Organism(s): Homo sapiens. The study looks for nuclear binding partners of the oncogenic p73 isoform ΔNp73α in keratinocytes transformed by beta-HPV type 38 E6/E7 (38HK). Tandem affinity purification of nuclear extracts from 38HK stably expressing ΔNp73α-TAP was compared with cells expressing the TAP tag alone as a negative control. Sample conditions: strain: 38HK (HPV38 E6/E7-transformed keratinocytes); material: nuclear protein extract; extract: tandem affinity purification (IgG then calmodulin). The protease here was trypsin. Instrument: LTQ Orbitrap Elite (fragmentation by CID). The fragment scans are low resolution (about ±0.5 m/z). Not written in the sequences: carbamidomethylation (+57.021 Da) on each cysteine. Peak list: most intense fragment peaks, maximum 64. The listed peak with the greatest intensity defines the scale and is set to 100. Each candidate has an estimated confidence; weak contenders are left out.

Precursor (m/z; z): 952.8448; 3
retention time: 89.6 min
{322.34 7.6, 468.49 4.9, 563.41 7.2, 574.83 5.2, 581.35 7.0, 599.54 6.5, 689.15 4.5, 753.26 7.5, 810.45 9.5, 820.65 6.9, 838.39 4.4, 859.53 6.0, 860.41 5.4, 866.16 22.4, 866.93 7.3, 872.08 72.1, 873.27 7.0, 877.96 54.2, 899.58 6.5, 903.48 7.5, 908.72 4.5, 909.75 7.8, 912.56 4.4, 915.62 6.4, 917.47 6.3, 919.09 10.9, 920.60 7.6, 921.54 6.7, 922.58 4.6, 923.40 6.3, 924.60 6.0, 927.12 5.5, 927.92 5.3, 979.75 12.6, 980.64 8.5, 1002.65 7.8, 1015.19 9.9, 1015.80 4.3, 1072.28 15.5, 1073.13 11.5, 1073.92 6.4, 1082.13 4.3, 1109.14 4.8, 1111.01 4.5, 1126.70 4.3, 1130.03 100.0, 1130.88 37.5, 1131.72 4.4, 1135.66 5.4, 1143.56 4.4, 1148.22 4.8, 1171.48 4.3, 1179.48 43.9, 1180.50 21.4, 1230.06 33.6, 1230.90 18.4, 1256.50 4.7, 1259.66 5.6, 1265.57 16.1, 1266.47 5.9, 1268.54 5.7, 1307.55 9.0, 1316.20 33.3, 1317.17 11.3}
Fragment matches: 322.34: y2, 574.83: y10^2, 581.35: b6-H2O, 599.54: b6, 810.45: b8-H2O, 866.16: y15^2, 899.58: b9, 979.75: y17^2, 1015.19: y18^2, 1072.28: y19^2, 1082.13: b20^2, 1126.70: b11, 1130.03: y20^2, 1179.48: y21^2, 1230.06: y22^2, 1265.57: y23^2
Top candidate: ILTATVDNANILLQIDNARLAADDFR
Certainty: 0.99
Mods: none | Elemental formula: C124H206N36O41 | Monoisotopic mass: 2855.5141 Da | Matched intensity: 38% | Bond coverage: 11 of 25 | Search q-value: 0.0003 | Source protein: Keratin, type I cytoskeletal 17 (KRT17, Q04695) | Location: 145-170 | Protein's organism: Homo sapiens | Observed mass: 2855.513 Da | Order taken from the database: I1-T3, N10-I11, L12-D16, N17-L20, A21-D24, F25-R26